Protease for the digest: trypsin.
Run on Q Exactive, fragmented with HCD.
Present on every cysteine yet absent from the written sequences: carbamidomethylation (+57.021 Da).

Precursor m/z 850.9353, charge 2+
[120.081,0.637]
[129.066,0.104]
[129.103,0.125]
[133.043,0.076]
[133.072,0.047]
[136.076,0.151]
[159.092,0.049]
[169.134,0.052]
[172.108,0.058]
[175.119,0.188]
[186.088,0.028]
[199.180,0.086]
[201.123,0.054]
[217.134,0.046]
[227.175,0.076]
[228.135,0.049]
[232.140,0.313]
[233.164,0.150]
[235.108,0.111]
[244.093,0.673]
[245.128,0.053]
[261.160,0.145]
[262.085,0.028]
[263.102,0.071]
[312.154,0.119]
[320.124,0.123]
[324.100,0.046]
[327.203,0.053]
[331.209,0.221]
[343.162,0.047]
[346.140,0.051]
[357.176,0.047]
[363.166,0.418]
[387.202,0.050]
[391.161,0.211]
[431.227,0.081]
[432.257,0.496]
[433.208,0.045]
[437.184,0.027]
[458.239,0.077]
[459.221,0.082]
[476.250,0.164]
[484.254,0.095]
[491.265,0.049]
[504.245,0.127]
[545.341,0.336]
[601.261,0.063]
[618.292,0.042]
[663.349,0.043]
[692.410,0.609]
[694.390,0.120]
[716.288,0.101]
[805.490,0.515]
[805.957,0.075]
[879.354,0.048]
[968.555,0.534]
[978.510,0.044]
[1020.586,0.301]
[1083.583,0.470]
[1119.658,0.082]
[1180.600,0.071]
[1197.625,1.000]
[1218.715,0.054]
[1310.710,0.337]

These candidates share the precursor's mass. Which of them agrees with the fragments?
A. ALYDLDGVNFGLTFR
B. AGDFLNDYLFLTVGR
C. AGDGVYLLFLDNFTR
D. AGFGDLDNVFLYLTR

Answer: B, AGDFLNDYLFLTVGR. Matches among the b and y ions: 1 for A, 16 for B, 3 for C and 2 for D.

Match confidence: confident
Explained peaks: immonium F = 120.08, b_2 = 129.07, immonium Y = 136.08, y_1 = 175.12, TV internal = 201.12, LN internal = 228.14, y_2 = 232.14, FL-CO internal = 233.16, DF-CO internal = 235.11, b_3 = 244.09, FL internal = 261.16, DF internal = 263.10, GDF internal = 320.12, y_3 = 331.21, LND internal = 343.16, a_4 = 363.17, b_4 = 391.16, y_4 = 432.26, GDFL internal = 433.21, a_5 = 476.25, b_5 = 504.25, y_5 = 545.34, b_6-NH3 = 601.26, b_6 = 618.29, y_6 = 692.41, b_7-NH3 = 716.29, y_7 = 805.49, b_8-NH3 = 879.35, y_8 = 968.56, y_9 = 1083.58, y_10-NH3 = 1180.60, y_10 = 1197.63, y_11 = 1310.71